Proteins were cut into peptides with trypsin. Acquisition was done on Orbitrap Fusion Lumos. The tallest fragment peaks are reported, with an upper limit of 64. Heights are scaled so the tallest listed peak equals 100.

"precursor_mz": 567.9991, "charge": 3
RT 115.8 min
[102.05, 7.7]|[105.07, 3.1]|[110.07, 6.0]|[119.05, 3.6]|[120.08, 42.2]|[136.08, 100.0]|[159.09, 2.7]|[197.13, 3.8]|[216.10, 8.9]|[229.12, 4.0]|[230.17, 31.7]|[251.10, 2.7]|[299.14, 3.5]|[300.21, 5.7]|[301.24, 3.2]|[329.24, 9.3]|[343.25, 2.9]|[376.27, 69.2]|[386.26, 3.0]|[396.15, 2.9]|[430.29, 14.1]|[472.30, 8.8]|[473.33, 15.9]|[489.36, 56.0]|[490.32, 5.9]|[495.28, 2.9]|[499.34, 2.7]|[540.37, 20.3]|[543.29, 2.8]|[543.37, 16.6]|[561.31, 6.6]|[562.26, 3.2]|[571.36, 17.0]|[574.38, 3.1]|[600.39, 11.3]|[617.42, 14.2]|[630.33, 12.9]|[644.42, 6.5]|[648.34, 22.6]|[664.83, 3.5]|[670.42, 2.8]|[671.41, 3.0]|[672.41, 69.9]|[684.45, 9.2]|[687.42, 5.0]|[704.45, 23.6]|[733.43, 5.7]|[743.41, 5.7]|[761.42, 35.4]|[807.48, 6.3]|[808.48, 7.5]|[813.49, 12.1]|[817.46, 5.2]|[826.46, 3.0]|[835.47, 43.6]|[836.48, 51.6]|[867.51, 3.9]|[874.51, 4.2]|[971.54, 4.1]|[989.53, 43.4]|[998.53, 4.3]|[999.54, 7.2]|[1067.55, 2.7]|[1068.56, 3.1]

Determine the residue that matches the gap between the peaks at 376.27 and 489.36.
Here the gap is 113.09, a match for leucine or isoleucine (L/I) with its residue mass of 113.08.

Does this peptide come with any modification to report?
Yes, the peptide carries a TMT 6/10/11-plex tag on the N-terminus and a TMT 6/10/11-plex tag on K10.

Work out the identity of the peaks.
mz,ion
376.27,y1
489.36,y2
617.42,y3
704.45,y4
867.51,y5
329.24,b1
430.29,b2
543.37,b3
672.41,b4
835.47,b5
998.53,b6
600.39,y3-NH3
687.42,y4-NH3
817.46,b5-H2O
1067.55,b7-H2O
301.24,a1
644.42,a4
807.48,a5
216.10,internal-SQ
251.10,internal-YS
102.05,immonium E
136.08,immonium Y
230.17,tag ion
1068.56,b7-H2O M+1

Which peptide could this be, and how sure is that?
(tmt)-VTIEYYSQLK(tmt)
Chance of being right: 99%

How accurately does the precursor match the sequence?
The calculated m/z equals 567.9991; accordingly, the error equals 0.0 ppm.

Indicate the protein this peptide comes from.
Aldehyde dehydrogenase domain-containing protein (ALDH9A1, A0ABI7W1M2), residues 496 to 505.

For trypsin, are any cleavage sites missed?
Missed cleavages: none.

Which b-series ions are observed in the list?
b1, b2, b3, b4, b5 and b6.